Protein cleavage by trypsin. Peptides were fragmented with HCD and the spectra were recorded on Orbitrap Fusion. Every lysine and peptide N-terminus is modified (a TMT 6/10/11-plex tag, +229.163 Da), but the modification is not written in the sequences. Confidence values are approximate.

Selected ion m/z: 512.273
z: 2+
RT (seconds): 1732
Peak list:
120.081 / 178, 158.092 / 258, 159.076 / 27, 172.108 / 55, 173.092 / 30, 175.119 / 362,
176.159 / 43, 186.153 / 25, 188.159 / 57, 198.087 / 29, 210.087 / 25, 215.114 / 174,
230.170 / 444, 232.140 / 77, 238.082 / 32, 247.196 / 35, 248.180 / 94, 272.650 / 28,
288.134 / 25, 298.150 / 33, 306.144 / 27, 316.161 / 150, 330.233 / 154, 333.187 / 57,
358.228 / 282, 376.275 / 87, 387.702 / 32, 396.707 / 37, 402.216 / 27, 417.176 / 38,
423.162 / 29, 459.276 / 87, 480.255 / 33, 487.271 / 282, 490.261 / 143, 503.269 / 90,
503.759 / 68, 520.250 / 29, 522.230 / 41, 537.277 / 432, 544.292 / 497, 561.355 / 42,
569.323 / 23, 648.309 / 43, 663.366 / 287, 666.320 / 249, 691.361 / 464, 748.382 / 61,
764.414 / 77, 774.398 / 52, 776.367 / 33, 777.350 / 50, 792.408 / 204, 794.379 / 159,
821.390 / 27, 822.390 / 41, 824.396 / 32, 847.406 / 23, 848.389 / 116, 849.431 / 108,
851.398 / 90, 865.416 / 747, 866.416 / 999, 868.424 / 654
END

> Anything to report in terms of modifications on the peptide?
No modifications to list.

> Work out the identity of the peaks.
175.119 y1 +R
232.140 y2 +G
333.187 y3 +T
480.255 y4 +F
537.277 y5 +G
666.320 y6 +E
358.228 b1 +Q
487.271 b2 +E
544.292 b3 +G
691.361 b4 +F
792.408 b5 +T
849.431 b6 +G
158.092 y1-NH3
215.114 y2-NH3
316.161 y3-NH3
520.250 y5-NH3
648.309 y6-H2O
774.398 b5-H2O
330.233 a1
459.276 a2
663.366 a4
764.414 a5
503.269 precursor-H2O^2+
503.759 precursor-NH3^2+
159.076 int TG
288.134 int GFT-H2O
306.144 int GFT
120.081 imm(F)
230.170 tag ion

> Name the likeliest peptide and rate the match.
QEGFTGR
Match confidence: 99%

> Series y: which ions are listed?
y1, y2, y3, y4, y5 and y6.

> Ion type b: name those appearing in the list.
b1, b2, b3, b4, b5 and b6.

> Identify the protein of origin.
EG:22E5.5 protein (EG:22E5.5, Q7K7B5), residues 272 to 278 (not unique: other genes encoding it, 5).

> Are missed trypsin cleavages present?
None were missed.